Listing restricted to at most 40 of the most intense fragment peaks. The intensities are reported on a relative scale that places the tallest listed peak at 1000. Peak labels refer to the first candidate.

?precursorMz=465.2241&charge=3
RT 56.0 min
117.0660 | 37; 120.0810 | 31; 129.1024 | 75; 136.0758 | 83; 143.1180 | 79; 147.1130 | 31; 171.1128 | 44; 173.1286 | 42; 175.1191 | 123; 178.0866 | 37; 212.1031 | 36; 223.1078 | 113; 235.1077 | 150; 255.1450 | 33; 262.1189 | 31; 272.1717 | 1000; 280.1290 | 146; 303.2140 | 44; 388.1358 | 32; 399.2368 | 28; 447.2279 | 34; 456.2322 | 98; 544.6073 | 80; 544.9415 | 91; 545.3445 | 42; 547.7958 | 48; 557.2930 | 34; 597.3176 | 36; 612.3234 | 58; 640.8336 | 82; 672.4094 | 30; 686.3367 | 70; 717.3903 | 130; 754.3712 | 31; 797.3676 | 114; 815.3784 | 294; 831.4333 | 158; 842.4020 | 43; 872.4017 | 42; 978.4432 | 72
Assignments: -
Assignment: unknown
Observed mass: 1392.650 Da

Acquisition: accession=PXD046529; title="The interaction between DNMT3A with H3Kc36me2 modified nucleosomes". The sample under study is from Homo sapiens. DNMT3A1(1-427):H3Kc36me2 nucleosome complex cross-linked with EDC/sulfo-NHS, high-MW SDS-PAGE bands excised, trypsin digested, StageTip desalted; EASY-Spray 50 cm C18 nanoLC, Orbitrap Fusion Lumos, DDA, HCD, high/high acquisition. Sample details: material: recombinant DNMT3A1 (1-427) in complex with H3Kc36me2 nucleosomes; treatment: EDC/sulfo-NHS cross-linking; extract: gel bands above DNMT3A1 1-427, tryptic digest. Digest: trypsin. Acquisition was done on Orbitrap Fusion Lumos.